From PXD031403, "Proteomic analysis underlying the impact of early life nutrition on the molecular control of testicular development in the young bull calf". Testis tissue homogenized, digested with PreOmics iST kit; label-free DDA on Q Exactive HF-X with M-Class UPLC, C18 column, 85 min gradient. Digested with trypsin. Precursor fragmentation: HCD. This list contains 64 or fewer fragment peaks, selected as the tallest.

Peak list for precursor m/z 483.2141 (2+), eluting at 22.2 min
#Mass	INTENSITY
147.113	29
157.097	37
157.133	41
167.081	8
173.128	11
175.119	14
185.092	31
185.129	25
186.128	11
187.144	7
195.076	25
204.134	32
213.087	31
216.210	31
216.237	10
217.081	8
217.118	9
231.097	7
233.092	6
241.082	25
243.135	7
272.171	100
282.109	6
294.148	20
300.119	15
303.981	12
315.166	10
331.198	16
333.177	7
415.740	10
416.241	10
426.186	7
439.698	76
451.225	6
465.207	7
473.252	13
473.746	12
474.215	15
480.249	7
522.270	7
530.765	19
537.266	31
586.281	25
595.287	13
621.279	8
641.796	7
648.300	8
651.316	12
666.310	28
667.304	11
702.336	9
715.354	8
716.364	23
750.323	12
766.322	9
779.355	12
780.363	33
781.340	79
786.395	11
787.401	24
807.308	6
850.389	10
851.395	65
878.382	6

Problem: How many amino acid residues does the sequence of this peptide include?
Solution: Residue count: 9.

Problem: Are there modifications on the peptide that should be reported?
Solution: Nope.

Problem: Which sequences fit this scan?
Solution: SPDEGFEGK
ID confidence: very high

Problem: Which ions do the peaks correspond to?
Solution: {"y1": 147.113, "a2": 157.097, "b2-H2O": 167.081, "b2": 185.092, "y2": 204.134, "b3-H2O": 282.109, "b3": 300.119, "y3-H2O": 315.166, "y3": 333.177, "y8(2+)": 439.698, "y4": 480.249, "y5": 537.266, "y6-H2O": 648.300, "y6": 666.310, "y7": 781.340, "y8": 878.382}

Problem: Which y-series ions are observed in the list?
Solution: y1, y2, y3, y4, y5, y6, y7 and y8.

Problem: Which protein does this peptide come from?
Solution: glutamate carboxypeptidase II (FOLH1, F1MUP1), residues 487 to 495.